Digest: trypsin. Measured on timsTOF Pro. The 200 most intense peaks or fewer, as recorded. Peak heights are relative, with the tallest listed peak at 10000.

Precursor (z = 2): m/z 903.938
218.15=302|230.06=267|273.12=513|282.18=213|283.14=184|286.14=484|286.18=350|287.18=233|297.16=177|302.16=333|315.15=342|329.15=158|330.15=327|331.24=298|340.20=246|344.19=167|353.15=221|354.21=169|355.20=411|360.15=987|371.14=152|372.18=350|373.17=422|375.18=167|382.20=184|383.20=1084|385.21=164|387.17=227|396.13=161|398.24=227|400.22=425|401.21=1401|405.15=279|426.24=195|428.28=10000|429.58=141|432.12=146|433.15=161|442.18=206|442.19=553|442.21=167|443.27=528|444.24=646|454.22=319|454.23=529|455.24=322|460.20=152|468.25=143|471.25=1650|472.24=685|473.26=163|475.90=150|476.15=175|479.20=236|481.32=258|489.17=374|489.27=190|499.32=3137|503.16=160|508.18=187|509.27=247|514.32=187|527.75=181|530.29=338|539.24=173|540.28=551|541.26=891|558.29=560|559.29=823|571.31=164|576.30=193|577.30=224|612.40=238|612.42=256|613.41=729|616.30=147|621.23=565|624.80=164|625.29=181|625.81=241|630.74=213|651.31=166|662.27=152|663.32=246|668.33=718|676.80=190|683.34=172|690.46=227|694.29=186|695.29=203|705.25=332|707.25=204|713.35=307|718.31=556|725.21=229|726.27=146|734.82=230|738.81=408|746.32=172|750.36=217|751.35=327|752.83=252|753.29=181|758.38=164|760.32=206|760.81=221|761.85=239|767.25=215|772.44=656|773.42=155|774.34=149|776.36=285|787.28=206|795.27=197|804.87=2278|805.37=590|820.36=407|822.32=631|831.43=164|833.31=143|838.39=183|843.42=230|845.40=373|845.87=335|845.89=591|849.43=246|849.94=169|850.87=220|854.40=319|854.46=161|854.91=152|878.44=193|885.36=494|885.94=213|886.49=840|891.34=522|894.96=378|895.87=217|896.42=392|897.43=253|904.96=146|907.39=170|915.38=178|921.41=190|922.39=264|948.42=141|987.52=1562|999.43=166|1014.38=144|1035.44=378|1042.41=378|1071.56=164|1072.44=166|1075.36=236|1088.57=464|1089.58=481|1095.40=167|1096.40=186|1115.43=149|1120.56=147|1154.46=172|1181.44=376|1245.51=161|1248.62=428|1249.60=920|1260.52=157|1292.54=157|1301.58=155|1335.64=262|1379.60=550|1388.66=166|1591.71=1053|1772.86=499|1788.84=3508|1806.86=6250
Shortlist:
  VVSN[Deamidated]ASC[Carbamidomethyl]TTNC[Carbamidomethyl]LAPIAK: 0.50
  VVSN[Deamidated]ASC[Carbamidomethyl]TTNC[Carbamidomethyl]LAPLAK: 0.50
Marked peaks for the first candidate: y2 (218.15) | y3 (331.24) | y4 (428.28) | y5 (499.32) | y6 (612.42) | y7 (772.44) | y8 (886.49) | y9 (987.52) | y10 (1088.57) | y11 (1248.62) | y11^2 (624.80) | y12 (1335.64) | y12^2 (668.33) | y15^2 (804.87) | y16^2 (854.40) | b3 (286.18) | b4 (401.21) | b5 (472.24) | b8 (820.36) | b9 (921.41) | b10 (1035.44) | b13 (1379.60) | y10-NH3 (1071.56) | y11-NH3^2 (616.30) | y13-H2O (1388.66) | y14-NH3^2 (752.83) | y15-NH3 (1591.71) | y16-H2O^2 (845.40) | y16-NH3^2 (845.89) | b4-H2O (383.20) | b5-H2O (454.23) | b6-H2O (541.26) | int. LAP (282.18) | int. VSN[Deamidated]A (373.17) | b5-H2O isotope (455.24) | y15^2 isotope (805.37) | y16^2 isotope (854.91)